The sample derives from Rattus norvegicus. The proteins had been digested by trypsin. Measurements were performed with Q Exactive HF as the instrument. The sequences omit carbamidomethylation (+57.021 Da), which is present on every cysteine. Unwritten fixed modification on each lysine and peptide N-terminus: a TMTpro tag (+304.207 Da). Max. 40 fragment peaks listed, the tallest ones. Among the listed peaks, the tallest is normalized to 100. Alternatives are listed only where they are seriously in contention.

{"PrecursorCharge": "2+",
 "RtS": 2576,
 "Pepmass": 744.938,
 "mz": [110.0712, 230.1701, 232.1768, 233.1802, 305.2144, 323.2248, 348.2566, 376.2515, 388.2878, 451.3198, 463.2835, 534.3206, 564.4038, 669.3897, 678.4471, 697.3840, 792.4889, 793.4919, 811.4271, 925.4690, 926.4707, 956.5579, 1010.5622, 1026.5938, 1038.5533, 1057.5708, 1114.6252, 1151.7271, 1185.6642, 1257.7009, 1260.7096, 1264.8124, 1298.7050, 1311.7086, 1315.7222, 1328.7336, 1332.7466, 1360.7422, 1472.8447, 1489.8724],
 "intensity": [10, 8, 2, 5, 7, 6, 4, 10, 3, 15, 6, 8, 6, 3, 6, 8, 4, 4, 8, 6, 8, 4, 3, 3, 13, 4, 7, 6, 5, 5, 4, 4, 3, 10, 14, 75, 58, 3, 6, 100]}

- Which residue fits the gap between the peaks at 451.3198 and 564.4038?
  A difference of 113.0840 is observed; it matches leucine or isoleucine (L/I), residue mass 113.0841.

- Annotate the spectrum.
  451.32 (y1), 564.40 (y2), 678.45 (y3), 792.49 (y4), 1026.59 (y6), 376.25 (b1), 463.28 (b2), 534.32 (b3), 697.38 (b4), 811.43 (b5), 925.47 (b6), 1038.55 (b7), 348.26 (a1), 669.39 (a4), 1010.56 (a7), 305.21 (cleaved tag)

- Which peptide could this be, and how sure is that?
  ASAYNNLK, 99%

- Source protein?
  V-type proton ATPase subunit C 1 (Atp6v1c1, Q5FVI6), residues 140 to 147; the same sequence is also encoded elsewhere (other genes: 1).

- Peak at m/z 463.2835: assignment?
  The m/z 463.2835 peak is b2, meaning the first 2 residues (AS), charge 1+.

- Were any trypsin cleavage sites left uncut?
  It has none.

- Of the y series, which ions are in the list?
  y1, y2, y3, y4 and y6.